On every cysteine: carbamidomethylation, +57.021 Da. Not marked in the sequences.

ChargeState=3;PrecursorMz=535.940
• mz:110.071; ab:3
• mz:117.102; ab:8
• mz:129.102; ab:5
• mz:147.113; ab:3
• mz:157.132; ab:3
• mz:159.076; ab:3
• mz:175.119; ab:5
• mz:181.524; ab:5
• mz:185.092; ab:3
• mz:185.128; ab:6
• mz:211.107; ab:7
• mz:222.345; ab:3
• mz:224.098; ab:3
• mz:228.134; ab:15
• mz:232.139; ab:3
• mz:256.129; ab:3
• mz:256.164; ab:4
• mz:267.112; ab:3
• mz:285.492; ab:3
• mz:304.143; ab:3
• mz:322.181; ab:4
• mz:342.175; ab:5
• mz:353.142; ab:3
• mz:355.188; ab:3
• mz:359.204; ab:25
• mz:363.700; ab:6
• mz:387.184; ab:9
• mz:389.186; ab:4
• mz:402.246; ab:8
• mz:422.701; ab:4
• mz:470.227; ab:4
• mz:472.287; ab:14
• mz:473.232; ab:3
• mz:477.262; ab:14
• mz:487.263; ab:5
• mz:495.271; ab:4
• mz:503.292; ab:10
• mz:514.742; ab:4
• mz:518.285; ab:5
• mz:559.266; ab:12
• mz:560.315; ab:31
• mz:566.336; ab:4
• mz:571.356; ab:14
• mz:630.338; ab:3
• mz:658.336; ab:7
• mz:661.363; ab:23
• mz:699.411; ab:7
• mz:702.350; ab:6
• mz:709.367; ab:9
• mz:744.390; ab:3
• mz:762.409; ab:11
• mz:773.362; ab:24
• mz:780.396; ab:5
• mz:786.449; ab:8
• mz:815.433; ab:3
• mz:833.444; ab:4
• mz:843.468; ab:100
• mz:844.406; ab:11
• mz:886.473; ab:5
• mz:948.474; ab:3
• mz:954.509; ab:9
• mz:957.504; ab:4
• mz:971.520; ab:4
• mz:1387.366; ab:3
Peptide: M[+15.9949]RPGTVDATTGTGLGR (near certain)
PTMs: oxidation on M1; Elemental formula: C64H112N22O24S; Cleavages seen: 11 of 15; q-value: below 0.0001; Protein match: Transcription factor/nuclear export subunit 2 (TGME49_270930, S8F4P7); Position in protein: 1168-1183; Measured neutral mass: 1604.798 Da; Stretches of unproven order: M1-R2, P3-T5, G13-L14
Marked peaks:
175.119	y(1)
232.139	y(2)
402.246	y(4)
503.292	y(5)
560.315	y(6)
661.363	y(7)
762.409	y(8)
833.444	y(9)
948.474	y(10)
304.143	b(2)
559.266	b(5)
658.336	b(6)
773.362	b(7)
387.184	b(7) 2+
844.406	b(8)
422.701	b(8) 2+
473.232	b(9) 2+
322.181	y(7)-H2O 2+
815.433	y(9)-H2O
495.271	b(5)-CH4SO
709.367	b(7)-CH4SO
780.396	b(8)-CH4SO
514.742	b(10)-H2O 2+
630.338	a(6)
256.129	int. PGT
470.227	int. PGTVD
Likely co-fragmented peptide: VQGSQVLPSR [z=2] - b(2) 228.134, y(3) 359.204, y(4) 472.287, y(5) 571.356, y(6) 699.411, y(7) 786.449, y(8) 843.468

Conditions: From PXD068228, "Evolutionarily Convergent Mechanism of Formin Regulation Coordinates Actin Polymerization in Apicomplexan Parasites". The sample material stems from Toxoplasma gondii ME49. Experimental condition: strain: ME49; extract: in-gel tryptic digest. Peptides were generated by digestion with trypsin. The peptides were measured on Orbitrap Eclipse.